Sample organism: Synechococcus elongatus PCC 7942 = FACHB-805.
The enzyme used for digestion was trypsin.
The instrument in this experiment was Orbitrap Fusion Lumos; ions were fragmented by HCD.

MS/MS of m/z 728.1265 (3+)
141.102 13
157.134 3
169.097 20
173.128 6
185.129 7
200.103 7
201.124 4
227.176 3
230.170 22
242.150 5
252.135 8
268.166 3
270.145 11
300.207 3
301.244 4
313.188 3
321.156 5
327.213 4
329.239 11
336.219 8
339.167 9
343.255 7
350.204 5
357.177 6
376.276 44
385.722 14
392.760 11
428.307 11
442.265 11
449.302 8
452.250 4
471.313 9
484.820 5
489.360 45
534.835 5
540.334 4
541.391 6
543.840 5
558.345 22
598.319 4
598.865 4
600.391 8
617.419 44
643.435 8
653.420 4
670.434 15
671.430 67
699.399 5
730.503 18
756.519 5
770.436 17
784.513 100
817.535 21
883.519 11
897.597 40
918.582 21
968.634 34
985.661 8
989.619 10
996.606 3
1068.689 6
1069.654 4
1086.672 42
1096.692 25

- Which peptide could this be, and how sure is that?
  1. [TMT6plex]-LQSLLLAQPATSLQLK[TMT6plex] [almost certain]

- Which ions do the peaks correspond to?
  PA-CO internal = 141.102; LA-CO internal = 157.134; PA internal = 169.097; SL-CO internal = 173.128; LA internal = 185.129; AQ internal = 200.103; SL internal = 201.124; LL internal = 227.176; whole tag = 230.170; LQ internal = 242.150; PAT-H2O internal = 252.135; PAT internal = 270.145; LAQ internal = 313.188; b1 = 343.255; PATS internal = 357.177; y1 = 376.276; QSLL internal = 442.265; b2 = 471.313; y2 = 489.360; y8-H2O 2+ = 534.835; b3-H2O = 540.334; y8 2+ = 543.840; b3 = 558.345; PATSLQ internal = 598.319; y9-H2O 2+ = 598.865; y3-NH3 = 600.391; y3 = 617.419; a4 = 643.435; b4-H2O = 653.420; b4 = 671.430; y4 = 730.503; a5 = 756.519; b5 = 784.513; y5 = 817.535; b6 = 897.597; y6 = 918.582; b7 = 968.634; y7 = 989.619; a8 = 1068.689; y8-NH3 = 1069.654; y8 = 1086.672; b8 = 1096.692

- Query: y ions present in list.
  y1, y2, y3, y4, y5, y6, y7 and y8.